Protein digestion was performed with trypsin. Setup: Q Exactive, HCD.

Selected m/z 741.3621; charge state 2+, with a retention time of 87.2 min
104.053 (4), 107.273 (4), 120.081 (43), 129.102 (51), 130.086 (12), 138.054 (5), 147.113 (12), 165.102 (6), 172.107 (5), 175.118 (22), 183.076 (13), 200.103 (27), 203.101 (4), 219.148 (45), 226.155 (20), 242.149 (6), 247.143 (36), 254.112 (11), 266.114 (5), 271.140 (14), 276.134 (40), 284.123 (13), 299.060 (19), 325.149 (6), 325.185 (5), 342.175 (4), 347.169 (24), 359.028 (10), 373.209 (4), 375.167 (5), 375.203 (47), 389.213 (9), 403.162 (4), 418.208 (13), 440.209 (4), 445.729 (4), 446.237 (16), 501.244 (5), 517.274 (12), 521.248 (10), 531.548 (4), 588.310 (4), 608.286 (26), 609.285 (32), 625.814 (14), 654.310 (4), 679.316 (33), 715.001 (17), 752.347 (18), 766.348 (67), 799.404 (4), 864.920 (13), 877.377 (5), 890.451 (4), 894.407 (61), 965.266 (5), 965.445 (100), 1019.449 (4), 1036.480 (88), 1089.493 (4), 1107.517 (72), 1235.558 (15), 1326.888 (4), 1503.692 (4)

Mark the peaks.
120.08 is immonium F, 172.11 is int(QA-CO), 175.12 is y1, 200.10 is int(QA), 219.15 is a2, 247.14 is b2, 271.14 is int(QAA), 276.13 is int(FQ), 342.18 is int(QAAA), 347.17 is int(FQA), 375.17 is y7-NH3++, 375.20 is b3, 418.21 is int(FQAA), 446.24 is b4, 517.27 is b5, 521.25 is y4, 588.31 is b6, 609.29 is y12-H2O++, 679.32 is y6, 766.35 is y7, 877.38 is y8-NH3, 894.41 is y8, 965.45 is y9, 1019.45 is y10-NH3, 1036.48 is y10, 1107.52 is y11

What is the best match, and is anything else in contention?
VFQAAAQSASC[+57.0215]SVR, probability 0.99

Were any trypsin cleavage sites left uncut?
Missed cleavages: none.

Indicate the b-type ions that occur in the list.
b2, b3, b4, b5 and b6.

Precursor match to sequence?
Error +0.3 ppm vs. calculated m/z 741.3619.

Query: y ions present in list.
y1, y4, y6, y7, y8, y9, y10 and y11.